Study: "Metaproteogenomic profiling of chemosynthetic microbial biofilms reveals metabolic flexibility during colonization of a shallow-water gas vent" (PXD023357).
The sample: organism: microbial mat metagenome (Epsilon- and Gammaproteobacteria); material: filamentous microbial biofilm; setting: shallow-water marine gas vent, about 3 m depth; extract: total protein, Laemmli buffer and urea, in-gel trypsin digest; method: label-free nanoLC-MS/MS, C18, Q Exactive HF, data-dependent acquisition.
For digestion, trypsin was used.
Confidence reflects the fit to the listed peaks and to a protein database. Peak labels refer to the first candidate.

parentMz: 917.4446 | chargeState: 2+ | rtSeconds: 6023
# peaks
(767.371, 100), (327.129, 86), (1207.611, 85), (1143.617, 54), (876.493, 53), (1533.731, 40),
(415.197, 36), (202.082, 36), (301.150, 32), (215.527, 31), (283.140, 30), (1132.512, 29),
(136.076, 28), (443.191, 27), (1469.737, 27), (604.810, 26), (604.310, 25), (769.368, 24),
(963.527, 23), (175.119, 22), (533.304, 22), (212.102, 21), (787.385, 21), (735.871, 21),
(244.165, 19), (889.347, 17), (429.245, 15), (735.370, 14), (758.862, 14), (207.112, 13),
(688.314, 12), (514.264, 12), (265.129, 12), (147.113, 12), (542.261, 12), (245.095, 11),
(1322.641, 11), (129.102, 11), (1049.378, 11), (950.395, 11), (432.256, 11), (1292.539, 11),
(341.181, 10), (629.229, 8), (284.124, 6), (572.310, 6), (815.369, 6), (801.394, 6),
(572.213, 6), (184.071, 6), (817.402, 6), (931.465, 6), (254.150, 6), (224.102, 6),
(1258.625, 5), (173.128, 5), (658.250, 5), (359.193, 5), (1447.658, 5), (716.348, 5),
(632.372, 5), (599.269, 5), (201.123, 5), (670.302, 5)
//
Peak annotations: internal VT-CO = 173.128 | y1 = 175.119 | b2-H2O = 184.071 | internal VT = 201.123 | b2 = 202.082 | internal PN = 212.102 | internal PM(ox) = 245.095 | b3-H2O = 283.140 | b3-NH3 = 284.124 | b3 = 301.150 | internal PND = 327.129 | internal TSGI = 359.193 | y4 = 432.256 | y5 = 533.304 | y11-CH4SO++ = 572.310 | y11++ = 604.310 | y11++ isotope = 604.810 | y6 = 632.372 | internal PNDPM(ox)S = 658.250 | y14-CH4SO++ = 735.370 | y14-CH4SO++ isotope = 735.871 | y14-NH3++ = 758.862 | y14++ = 767.371 | y8 = 876.493 | y9 = 963.527 | y11-CH4SO = 1143.617 | y11 = 1207.611 | y12 = 1322.641 | y14-CH4SO = 1469.737 | y14 = 1533.731
Best hit: NSVPNDPM(ox)SPFVTSGIR
Confidence: 0.99
Modifications: oxidation on M8
Intensity explained: 64%
Bond coverage: 10 of 16